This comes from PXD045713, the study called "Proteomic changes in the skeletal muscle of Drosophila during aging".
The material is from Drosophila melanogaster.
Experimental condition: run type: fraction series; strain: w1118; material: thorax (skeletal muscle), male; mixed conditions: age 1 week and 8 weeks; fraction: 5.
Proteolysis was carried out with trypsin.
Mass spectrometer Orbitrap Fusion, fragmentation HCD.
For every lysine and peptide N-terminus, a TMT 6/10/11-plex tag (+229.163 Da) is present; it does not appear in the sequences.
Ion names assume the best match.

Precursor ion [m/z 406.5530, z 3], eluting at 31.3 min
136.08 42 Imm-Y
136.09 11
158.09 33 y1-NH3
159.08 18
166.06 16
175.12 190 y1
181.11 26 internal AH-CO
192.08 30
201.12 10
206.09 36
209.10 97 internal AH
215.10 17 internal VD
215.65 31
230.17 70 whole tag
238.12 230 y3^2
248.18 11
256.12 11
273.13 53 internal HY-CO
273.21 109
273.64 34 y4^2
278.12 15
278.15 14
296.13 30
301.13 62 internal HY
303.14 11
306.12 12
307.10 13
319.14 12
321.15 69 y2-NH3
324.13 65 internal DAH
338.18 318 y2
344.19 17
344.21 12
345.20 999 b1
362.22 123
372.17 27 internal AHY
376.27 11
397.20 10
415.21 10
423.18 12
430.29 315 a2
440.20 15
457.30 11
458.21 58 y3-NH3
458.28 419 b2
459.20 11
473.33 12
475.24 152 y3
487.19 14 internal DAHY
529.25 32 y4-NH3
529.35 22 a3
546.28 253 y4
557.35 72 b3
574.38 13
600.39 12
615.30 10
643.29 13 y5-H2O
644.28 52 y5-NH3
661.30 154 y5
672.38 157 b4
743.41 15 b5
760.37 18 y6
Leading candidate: DIVDAHYR
Confidence: 0.99
Close rivals: none in contention
Chemical formula: C51[13C]4H85N14[15N]O16
Precursor error: -2.6 ppm
Explained intensity: 86%
Stretches of unproven order: none